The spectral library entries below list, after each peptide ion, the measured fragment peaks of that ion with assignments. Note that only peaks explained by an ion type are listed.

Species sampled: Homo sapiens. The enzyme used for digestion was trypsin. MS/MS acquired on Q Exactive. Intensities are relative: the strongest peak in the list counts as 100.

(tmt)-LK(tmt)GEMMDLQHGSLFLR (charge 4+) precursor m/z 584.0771
101.071 <6>[Imm-Q] 104.053 <5>[Imm-M] 110.071 <40>[Imm-H] 120.081 <5>[Imm-F] 167.092 <14>[internal HG-CO] 175.119 <14>[y1] 195.087 <5>[internal HG] 230.170 <15>[cleaved tag] 240.134 <5>[internal GSL-H2O] 258.145 <3>[internal GSL]
271.176 <4>[y2-NH3] 288.203 <3>[y2] 343.254 <4>[b1] 418.244 <3>[y3-NH3] 435.270 <3>[y3] 548.355 <3>[y4] 635.388 <8>[y5] 692.409 <41>[y6] 829.467 <23>[y7] 858.581 <6>[a4]
886.576 <24>[b4] 940.499 <4>[y8-NH3] 989.622 <8>[a5] 1017.616 <21>[b5] 1263.685 <100>[b7] 1376.770 <8>[b8] 1504.826 <6>[b9]
Confidence: 99%

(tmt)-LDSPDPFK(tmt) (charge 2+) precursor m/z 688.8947
230.170 <93>[cleaved tag] 315.259 <10>[a1] 343.254 <12>[b1] 376.276 <41>[y1] 458.279 <38>[b2] 523.339 <9>[y2] 545.310 <10>[b3] 620.396 <100>[y3] 757.394 <44>[b5]
Confidence: 99%

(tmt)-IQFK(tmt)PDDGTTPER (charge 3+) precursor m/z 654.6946
158.093 <6>[y1-NH3] 175.119 <39>[y1] 199.108 <7>[internal TP] 227.103 <10>[internal PE] 230.170 <100>[cleaved tag] 315.260 <22>[a1] 343.255 <23>[b1] 384.188 <27>[y3-NH3] 401.215 <11>[y3] 471.313 <20>[b2]
590.388 <8>[a3] 618.382 <11>[b3] 633.392 <5>[internal QFK(tmt)] 660.332 <68>[y6] 775.359 <29>[y7] 947.646 <11>[a4] 975.639 <21>[b4] 987.439 <29>[y9] 1187.720 <18>[b6] 1302.747 <23>[b7]
1359.771 <6>[b8] 1432.821 <6>[a9] 1442.807 <6>[b9-H2O] 1460.817 <6>[b9] 1491.764 <5>[y11] 1543.861 <5>[b10-H2O] 1619.826 <7>[y12]
Confidence: 99%

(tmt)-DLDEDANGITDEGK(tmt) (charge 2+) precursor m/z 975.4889
230.170 <100>[cleaved tag] 345.198 <56>[b1] 376.276 <43>[y1] 433.300 <20>[y2] 562.340 <39>[y3] 573.309 <42>[b3] 817.379 <50>[b5] 1059.475 <25>[b8]
Confidence: 99%

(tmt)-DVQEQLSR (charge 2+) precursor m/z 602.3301
101.071 <17>[Imm-Q] 102.055 <16>[Imm-E] 112.087 <18>[Imm-R-NH3] 158.092 <29>[y1-NH3] 175.119 <100>[y1] 230.169 <85>[cleaved tag] 245.124 <21>[y2-NH3] 262.150 <18>[y2] 345.196 <50>[b1] 444.264 <34>[b2]
503.291 <21>[y4] 572.322 <35>[b3] 701.370 <44>[b4] 801.428 <10>[a5] 829.422 <34>[b5] 859.459 <23>[y7]
Confidence: 99%